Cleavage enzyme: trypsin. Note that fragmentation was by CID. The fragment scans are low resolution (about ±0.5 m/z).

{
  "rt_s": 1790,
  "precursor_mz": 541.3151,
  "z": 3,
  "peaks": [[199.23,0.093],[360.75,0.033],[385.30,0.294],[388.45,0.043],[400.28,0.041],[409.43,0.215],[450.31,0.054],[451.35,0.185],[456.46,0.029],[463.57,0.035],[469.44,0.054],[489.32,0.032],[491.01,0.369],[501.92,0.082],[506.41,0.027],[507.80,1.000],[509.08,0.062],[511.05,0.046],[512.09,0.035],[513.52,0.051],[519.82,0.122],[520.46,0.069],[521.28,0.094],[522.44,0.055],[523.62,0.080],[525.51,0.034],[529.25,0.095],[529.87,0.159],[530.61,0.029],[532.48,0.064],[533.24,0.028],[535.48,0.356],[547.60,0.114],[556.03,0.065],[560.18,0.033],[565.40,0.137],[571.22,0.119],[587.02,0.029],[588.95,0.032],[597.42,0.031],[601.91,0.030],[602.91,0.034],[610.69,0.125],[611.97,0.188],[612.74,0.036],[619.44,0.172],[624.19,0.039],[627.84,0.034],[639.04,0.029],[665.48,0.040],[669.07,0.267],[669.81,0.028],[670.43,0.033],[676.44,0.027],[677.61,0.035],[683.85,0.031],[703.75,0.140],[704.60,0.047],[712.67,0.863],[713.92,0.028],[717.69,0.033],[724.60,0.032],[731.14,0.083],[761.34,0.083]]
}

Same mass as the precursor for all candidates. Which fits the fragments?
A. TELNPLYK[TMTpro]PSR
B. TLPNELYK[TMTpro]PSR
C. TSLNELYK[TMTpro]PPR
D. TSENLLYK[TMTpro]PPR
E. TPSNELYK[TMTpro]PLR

E
Number of matched b and y ions: 2 for A, 3 for B, 4 for C, 4 for D and 13 for E.

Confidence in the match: 99%
Peak assignments: 199.23 [b2], 385.30 [y3], 400.28 [b4], 409.43 [y4 2+], 491.01 [y5 2+], 507.80 [y10 3+], 529.25 [b5], 535.48 [parent-H2O 3+], 547.60 [y6 2+], 611.97 [y7 2+], 619.44 [b8 2+], 669.07 [y8 2+], 712.67 [y9 2+], 761.34 [y10 2+]